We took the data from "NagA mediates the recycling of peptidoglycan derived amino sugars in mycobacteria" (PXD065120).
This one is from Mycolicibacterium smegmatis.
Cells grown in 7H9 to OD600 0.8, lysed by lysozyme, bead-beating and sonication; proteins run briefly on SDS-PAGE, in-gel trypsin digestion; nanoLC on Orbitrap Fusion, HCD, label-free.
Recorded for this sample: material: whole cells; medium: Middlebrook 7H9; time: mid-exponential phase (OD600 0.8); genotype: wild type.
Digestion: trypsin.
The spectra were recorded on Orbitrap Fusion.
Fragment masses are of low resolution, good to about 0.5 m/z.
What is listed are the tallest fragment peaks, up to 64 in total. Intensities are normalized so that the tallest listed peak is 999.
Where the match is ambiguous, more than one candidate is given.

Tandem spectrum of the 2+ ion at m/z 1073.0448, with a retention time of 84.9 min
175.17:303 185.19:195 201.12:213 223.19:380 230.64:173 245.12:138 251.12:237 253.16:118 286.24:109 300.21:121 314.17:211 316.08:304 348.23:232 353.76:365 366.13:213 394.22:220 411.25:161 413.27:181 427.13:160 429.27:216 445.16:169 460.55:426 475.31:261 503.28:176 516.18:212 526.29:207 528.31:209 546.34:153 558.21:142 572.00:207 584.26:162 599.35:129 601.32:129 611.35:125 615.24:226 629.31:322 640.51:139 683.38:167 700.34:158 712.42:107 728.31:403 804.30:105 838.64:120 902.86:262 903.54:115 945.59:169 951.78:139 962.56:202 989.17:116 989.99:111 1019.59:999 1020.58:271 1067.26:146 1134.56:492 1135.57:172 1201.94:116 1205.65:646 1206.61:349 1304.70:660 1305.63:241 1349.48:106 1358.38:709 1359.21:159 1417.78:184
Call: LAEDEAVIVADGPFTAATAQR
Est. probability: 99%
Not ruled out: none in contention
Chemical formula: C93H149N25O33
Calculated mass: 2144.0750 Da
Mass error: +0.0 ppm
Intensity explained: 49%
Cleavages seen: 14 of 20
Observed mass: 2144.075 Da
Residues the ladder does not order: L1-A2, P13-A16, T18-Q20
Assignments: y1 at 175.17, b2 at 185.19, a3 or y2-NH3 at 286.24, b3 at 314.17, b4-H2O at 411.25, b4 at 429.27, y4 at 475.31, y5-H2O at 528.31, y5 at 546.34, b5 at 558.21, y6-H2O at 599.35, a6 at 601.32, b6-H2O at 611.35, b6 at 629.31, b7 at 728.31, y9-NH3 at 945.59, y9 at 962.56, y10 at 1019.59, y10 M+1 at 1020.58, y11 at 1134.56, y11 M+1 at 1135.57, y12 at 1205.65, y12 M+1 at 1206.61, y13 at 1304.70, y13 M+1 at 1305.63, y14 at 1417.78